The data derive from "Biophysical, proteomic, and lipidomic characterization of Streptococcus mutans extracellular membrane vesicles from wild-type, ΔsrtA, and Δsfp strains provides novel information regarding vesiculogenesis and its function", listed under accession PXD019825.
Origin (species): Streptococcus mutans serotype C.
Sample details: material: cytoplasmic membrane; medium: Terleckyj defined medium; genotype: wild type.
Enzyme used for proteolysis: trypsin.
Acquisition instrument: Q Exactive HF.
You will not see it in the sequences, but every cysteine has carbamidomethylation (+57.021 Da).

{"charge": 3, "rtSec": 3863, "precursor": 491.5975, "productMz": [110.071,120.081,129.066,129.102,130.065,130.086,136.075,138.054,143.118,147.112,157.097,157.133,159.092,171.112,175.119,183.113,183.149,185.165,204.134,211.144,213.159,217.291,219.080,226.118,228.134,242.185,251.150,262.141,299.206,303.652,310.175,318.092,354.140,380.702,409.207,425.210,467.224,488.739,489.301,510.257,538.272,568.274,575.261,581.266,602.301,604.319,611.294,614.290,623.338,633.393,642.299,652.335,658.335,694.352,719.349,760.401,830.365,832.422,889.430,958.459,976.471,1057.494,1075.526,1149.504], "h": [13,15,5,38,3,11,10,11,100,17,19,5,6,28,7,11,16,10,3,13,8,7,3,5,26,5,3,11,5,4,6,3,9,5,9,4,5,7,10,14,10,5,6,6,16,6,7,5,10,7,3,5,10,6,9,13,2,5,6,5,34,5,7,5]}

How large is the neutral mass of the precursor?
Result 1471.771 Da; calc: (m/z − 1.00728) × 3.

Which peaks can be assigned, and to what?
{"147.11": "y1", "262.14": "y2", "409.21": "y3", "510.26": "y4", "623.34": "y5", "760.40": "y6", "380.70": "y6++", "889.43": "y7", "976.47": "y8", "488.74": "y8++", "538.27": "y9++", "602.30": "y11++", "171.11": "b2", "129.10": "y1-H2O", "130.09": "y1-NH3", "958.46": "y8-H2O", "832.42": "b9-H2O", "143.12": "a2", "242.19": "a3", "129.07": "int. GA", "157.10": "int. VG", "185.17": "int. IV-CO", "213.16": "int. IV", "228.13": "int. VGA", "251.15": "int. HL", "354.14": "int. SEH", "467.22": "int. SEHL", "110.07": "imm(H)", "120.08": "imm(F)"}

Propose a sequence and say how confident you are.
GIVGAVSEHLTFDK
Chance of being right: 0.99

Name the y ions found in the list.
y1, y2, y3, y4, y5, y6, y7, y8, y9 and y11.

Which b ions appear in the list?
b2.

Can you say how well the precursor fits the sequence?
The calculated m/z is 491.5963, so the error is +2.4 ppm.